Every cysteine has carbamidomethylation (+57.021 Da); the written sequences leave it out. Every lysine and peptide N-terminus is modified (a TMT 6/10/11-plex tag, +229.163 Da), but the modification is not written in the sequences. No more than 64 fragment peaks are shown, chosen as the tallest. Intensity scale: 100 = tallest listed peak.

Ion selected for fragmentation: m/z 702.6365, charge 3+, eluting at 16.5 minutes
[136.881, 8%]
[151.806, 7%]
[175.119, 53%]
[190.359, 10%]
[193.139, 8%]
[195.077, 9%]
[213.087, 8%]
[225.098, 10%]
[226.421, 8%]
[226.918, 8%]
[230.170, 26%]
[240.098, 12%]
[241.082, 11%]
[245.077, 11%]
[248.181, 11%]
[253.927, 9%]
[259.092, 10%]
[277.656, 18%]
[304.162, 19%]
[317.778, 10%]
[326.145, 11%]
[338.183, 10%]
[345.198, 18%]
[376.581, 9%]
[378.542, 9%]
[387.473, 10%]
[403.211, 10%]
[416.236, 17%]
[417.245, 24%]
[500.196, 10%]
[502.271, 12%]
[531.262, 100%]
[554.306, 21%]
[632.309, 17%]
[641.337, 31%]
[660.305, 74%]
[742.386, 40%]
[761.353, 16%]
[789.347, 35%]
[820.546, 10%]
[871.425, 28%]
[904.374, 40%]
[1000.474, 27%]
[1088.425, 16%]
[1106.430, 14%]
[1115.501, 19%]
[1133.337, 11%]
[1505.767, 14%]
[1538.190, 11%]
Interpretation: DADEEDSDEETSHLER (0.99)
Mods: only the fixed ones | Molecular formula: C80[13C]4H129N22[15N]O40 | Calculated monoisotopic mass: 2104.8872 Da | Precursor error: +0.2 ppm | Bond coverage: 15 of 15 | Source protein: Mitochondrial transcription rescue factor 1 (Mtres1, A0A8I6A8Y4) | Residues: 116-131 | Taxon: Rattus norvegicus | Measured neutral mass: 2104.888 Da
Assignments:
- y1 +R, 175.119
- y2 +E, 304.162
- y3 +L, 417.245
- y4 +H, 554.306
- y4 2+, 277.656
- y5 +S, 641.337
- y6 +T, 742.386
- y7 +E, 871.425
- y8 +E, 1000.474
- y9 +D, 1115.501
- b1 +D, 345.198
- b2 +A, 416.236
- b3 +D, 531.262
- b4 +E, 660.305
- b5 +E, 789.347
- b6 +D, 904.374
- b8 +SD, 1106.430
- b8-H2O, 1088.425
- a4, 632.309
- a5, 761.353
- int. SH, 225.098
- int. EE-H2O, 241.082
- int. DE, 245.077
- int. EE, 259.092
- int. TSH, 326.145
- int. SHL, 338.183
- whole tag, 230.170

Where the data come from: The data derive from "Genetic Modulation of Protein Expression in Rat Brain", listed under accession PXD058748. Taxonomy: Rattus norvegicus. Sample details: material: whole brain. Proteins were proteolysed with trypsin. The peptide ions were fragmented by HCD; the mass spectrometer was Orbitrap Fusion.